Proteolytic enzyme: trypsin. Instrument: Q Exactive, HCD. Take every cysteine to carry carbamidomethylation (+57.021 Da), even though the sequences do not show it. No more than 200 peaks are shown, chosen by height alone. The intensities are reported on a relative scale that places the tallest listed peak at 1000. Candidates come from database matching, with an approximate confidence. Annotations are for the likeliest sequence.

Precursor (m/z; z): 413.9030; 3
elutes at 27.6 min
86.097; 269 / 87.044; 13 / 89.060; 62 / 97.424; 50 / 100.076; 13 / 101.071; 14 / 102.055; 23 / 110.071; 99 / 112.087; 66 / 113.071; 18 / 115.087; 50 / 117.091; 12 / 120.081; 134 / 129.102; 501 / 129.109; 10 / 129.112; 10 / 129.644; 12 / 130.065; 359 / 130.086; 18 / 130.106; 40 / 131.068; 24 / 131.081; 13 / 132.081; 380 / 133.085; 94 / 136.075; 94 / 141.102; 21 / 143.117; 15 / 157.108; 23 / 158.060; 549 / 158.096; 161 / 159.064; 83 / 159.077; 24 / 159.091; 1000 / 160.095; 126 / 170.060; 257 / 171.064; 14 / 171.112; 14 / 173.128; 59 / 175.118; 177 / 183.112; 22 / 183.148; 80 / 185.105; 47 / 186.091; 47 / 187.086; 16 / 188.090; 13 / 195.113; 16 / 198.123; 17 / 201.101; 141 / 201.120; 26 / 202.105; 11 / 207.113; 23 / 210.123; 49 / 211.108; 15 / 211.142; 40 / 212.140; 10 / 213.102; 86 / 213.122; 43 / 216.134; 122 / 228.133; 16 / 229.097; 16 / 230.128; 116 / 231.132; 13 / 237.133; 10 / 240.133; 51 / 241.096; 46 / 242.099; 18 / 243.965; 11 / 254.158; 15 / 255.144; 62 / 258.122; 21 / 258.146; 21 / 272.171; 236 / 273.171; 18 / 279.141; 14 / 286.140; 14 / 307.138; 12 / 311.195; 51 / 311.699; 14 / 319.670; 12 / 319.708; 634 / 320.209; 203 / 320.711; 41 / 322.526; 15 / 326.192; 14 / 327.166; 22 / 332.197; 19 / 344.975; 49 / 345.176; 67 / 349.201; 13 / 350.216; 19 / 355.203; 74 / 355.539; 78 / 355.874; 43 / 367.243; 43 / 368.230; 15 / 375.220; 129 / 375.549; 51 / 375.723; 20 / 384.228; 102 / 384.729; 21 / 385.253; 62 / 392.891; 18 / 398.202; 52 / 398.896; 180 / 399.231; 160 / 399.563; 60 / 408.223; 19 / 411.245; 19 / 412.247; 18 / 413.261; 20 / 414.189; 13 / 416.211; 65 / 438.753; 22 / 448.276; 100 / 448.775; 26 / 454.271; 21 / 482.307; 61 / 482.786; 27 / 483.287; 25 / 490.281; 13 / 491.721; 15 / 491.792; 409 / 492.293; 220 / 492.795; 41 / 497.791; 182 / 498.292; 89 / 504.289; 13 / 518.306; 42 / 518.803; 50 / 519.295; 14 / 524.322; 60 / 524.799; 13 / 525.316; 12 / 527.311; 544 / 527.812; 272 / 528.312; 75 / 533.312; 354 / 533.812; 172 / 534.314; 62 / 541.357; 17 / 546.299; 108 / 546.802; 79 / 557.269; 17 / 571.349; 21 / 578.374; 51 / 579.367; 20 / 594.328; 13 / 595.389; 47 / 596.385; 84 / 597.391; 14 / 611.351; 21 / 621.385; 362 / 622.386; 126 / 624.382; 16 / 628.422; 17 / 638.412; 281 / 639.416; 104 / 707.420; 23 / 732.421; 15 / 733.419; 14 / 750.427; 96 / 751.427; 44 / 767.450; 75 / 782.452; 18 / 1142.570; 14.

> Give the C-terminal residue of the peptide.
Arginine, written R.

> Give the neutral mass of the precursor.
1238.687 Da, i.e. (m/z − 1.00728) × 3.

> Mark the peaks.
159.091: W immonium, 319.708: y5 2+, 527.311: y9 2+, 491.792: y8 2+, 621.385: y5-NH3, 638.412: y5, 527.812: y9 2+ 13C, 86.097: L/I immonium, 272.171: y2, 492.293: y8 2+ 13C, 320.209: y5 2+ 13C, 175.118: y1, 375.220: y6-H2O 2+, 160.095: W immonium 13C, 622.386: y5-NH3 13C, 216.134: internal-SK, 230.128: a2, 639.416: y5 13C, 384.228: y6 2+, 448.276: y7 2+, 750.427: y6-NH3, 183.148: internal-PL-CO, 528.312: y9 2+ 13C2, 767.450: y6, 345.176: internal-SKE, 112.087: R-NH3 immonium, 416.211: internal-ASKE, 255.144: y2-NH3, 398.202: b7-NH3 2+, 240.133: internal-KE-H2O, 311.195: y5-NH3 2+, 518.803: y9-NH3 2+, 751.427: y6-NH3 13C, 367.243: internal-PLR, 518.306: y9-H2O 2+, 320.711: y5 2+ 13C2, 492.795: y8 2+ 13C2, 211.142: internal-PL, 482.786: y8-H2O 2+, 448.775: y7 2+ 13C, 483.287: y8-H2O 2+ 13C, 159.077: internal-AS, 102.055: E immonium, 157.108: y1-H2O, 327.166: internal-SKE-H2O, 258.122: b2, 384.729: y6 2+ 13C, 258.146: internal-KE, 375.723: y6-H2O 2+ 13C, 411.245: y3-NH3, 408.223: p-NH3 3+, 273.171: y2 13C, 541.357: y4, 198.123: internal-SK-H2O, 254.158: y2-H2O, 311.699: y5-NH3 2+ 13C, 231.132: a2 13C, 131.081: internal-AS-CO, 129.112: R immonium

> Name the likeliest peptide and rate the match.
1. WASKEPLRPR: 99%

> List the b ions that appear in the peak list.
b2.

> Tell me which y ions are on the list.
y1, y2, y4, y5, y6, y7, y8 and y9.

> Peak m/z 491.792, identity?
m/z 491.792: y8 2+, the last 8 residues (SKEPLRPR), charge 2+.

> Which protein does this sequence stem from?
Choriogonadotropin subunit beta variant 1 (CGB1, A6NKQ9), residues 49 to 58 (not unique: other genes encoding it, 2).